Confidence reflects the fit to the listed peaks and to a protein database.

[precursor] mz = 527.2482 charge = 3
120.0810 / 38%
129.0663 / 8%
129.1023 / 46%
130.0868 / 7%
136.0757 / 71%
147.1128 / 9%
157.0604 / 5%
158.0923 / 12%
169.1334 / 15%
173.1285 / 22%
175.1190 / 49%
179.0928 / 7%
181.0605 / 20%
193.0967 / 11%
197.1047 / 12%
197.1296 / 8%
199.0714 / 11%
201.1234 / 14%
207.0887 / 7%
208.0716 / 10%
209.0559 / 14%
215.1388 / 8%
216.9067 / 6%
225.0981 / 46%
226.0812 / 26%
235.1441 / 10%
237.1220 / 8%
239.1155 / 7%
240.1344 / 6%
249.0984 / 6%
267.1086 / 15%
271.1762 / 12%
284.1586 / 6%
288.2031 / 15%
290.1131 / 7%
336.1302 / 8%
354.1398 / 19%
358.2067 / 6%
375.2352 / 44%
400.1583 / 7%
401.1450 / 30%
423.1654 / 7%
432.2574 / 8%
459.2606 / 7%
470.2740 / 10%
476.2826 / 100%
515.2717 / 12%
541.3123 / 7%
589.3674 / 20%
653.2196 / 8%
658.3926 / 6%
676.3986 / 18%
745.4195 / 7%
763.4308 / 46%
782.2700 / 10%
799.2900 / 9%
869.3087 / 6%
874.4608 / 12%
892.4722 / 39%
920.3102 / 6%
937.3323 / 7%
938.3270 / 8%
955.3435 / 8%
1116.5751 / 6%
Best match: ENGYSHESSLTSLR
Est. probability: 99%
PTMs: none
Elemental formula: C65H102N20O26
Share of listed intensity explained: 65%
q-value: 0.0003
Measured neutral mass: 1578.723 Da
Fragment matches: {"136.0757": "imm. Y", "158.0923": "y1-NH3", "173.1285": "internal SL-CO", "175.1190": "y1", "197.1047": "internal SH-CO", "197.1296": "internal LT-H2O", "201.1234": "internal SL", "207.0887": "internal SH-H2O", "215.1388": "internal LT", "225.0981": "internal SH", "226.0812": "b2-H2O", "239.1155": "internal HE-CO", "249.0984": "internal HE-H2O", "267.1086": "internal HE", "271.1762": "y2-NH3", "288.2031": "y2", "336.1302": "internal SHE-H2O", "354.1398": "internal SHE", "358.2067": "y3-NH3", "375.2352": "y3", "400.1583": "b7-H2O++", "459.2606": "y4-NH3", "476.2826": "y4", "515.2717": "y9++", "589.3674": "y5", "658.3926": "y6-H2O", "676.3986": "y6", "745.4195": "y7-H2O", "763.4308": "y7", "874.4608": "y8-H2O", "892.4722": "y8", "1116.5751": "y10"}

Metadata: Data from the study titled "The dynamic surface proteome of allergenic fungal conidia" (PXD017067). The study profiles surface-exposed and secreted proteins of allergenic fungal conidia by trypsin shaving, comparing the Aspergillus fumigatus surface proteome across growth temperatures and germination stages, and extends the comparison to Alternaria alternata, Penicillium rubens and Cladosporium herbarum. Experimental condition: organism: Alternaria alternata; material: resting conidia. The enzyme used for digestion was trypsin. Run on Q Exactive.